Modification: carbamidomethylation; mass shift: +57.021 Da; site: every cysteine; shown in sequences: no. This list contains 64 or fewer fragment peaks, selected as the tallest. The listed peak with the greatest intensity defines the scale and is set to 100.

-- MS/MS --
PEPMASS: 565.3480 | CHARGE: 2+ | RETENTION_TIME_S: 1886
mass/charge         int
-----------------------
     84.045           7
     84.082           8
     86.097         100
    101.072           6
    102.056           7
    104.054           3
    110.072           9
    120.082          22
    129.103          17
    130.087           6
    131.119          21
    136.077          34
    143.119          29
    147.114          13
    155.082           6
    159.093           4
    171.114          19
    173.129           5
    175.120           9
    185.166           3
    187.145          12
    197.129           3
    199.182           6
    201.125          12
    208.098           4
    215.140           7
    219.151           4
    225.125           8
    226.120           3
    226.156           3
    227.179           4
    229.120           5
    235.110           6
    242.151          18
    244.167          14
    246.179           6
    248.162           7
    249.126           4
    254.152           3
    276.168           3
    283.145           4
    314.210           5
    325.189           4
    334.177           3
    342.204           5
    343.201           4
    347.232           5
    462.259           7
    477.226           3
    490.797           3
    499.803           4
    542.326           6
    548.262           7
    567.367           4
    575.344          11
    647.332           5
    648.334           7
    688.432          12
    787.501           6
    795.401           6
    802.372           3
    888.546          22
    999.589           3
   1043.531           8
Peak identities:
| m/z | ion |
|---|---|
| 147.11 | y(1) +K |
| 248.16 | y(2) +T |
| 347.23 | y(3) +V |
| 462.26 | y(4) +D |
| 575.34 | y(5) +L |
| 688.43 | y(6) +I |
| 787.50 | y(7) +V |
| 888.55 | y(8) +T |
| 242.15 | b(2) +LQ |
| 343.20 | b(3) +T |
| 129.10 | y(1)-H2O |
| 130.09 | y(1)-NH3 |
| 999.59 | y(9)-NH3 |
| 499.80 | y(9)-H2O²⁺ |
| 225.13 | b(2)-NH3 |
| 325.19 | b(3)-H2O |
| 314.21 | int. TVI |
| 342.20 | int. ILD |
| 84.05 | imm. Q-NH3 |
| 84.08 | imm. K-NH3 |
| 86.10 | imm. L/I |
| 101.07 | imm. Q |
Proposed peptide: LQTVILDVTK
Assignment confidence: near certain, 99%
Other candidates: none
Modifications: none
Elemental formula: C51H92N12O16
Calculated monoisotopic mass: 1128.6754 Da
Precursor error: +5.3 ppm
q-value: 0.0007
Source protein: Retinol dehydrogenase 16 (LOC100049926, F6TI41)
Residues: 77-86
Precursor neutral mass: 1128.681 Da
Stretches of unproven order: L1-Q2

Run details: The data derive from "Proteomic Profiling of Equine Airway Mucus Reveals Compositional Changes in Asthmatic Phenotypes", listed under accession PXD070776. Species sampled: Equus caballus. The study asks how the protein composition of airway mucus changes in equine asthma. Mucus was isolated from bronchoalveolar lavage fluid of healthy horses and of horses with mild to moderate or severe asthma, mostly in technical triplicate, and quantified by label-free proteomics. Sample details: material: airway mucus from bronchoalveolar lavage fluid; extract: Alcian Blue precipitated mucus pellet, FASP tryptic digest. The enzyme used for digestion was trypsin. Acquisition details: instrument Q Exactive HF, fragmentation HCD.